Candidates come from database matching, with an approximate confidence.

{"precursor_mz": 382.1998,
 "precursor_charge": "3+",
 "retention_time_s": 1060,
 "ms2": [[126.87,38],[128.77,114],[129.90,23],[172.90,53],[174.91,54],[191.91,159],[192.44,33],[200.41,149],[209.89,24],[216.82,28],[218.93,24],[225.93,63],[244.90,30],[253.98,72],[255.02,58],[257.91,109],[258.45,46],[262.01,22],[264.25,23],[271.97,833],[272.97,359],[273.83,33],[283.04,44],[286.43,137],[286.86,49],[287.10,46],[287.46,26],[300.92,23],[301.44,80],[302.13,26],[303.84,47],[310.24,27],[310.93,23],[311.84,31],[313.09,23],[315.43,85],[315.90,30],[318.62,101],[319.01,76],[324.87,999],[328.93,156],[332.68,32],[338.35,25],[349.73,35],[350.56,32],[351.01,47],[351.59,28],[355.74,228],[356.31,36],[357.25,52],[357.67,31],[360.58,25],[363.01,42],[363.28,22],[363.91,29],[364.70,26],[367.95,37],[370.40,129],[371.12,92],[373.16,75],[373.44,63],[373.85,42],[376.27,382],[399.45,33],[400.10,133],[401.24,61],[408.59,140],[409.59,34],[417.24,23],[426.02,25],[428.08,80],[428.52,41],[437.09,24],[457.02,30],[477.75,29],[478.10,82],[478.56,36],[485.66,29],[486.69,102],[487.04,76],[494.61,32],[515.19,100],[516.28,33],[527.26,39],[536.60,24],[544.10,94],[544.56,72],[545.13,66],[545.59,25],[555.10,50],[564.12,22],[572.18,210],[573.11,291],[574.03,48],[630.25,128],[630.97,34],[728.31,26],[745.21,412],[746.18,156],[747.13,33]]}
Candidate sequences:
1. GDRPFGDKPR, 0.99
Monoisotopic mass: 1143.5785 Da
Precursor error: -0.8 ppm
Bonds covered: 9 of 9
Neutral mass: 1143.578 Da
Peak labels:
172.90 → b2
174.91 → y1
271.97 → y2
286.43 → y5 2+
315.43 → b6 2+
324.87 → y8 3+
328.93 → b3
376.27 → p-H2O 3+
400.10 → y3
408.59 → y7 2+
426.02 → b4
428.08 → b8-H2O 2+
486.69 → y8 2+
515.19 → y4
516.28 → y4 iso1
544.10 → y9 2+
572.18 → y5
573.11 → b5
574.03 → b5 iso1
630.25 → b6
745.21 → b7
746.18 → b7 iso1

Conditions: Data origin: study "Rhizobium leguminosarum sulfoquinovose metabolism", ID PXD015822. The sample is from Rhizobium cf. leguminosarum. The sample: material: whole cell lysate; treatment: sulfoquinovose. Proteins were subjected to digestion with trypsin. Peptides were fragmented with CID and the spectra were recorded on LTQ Orbitrap Elite. The fragment scans are low resolution (about ±0.5 m/z).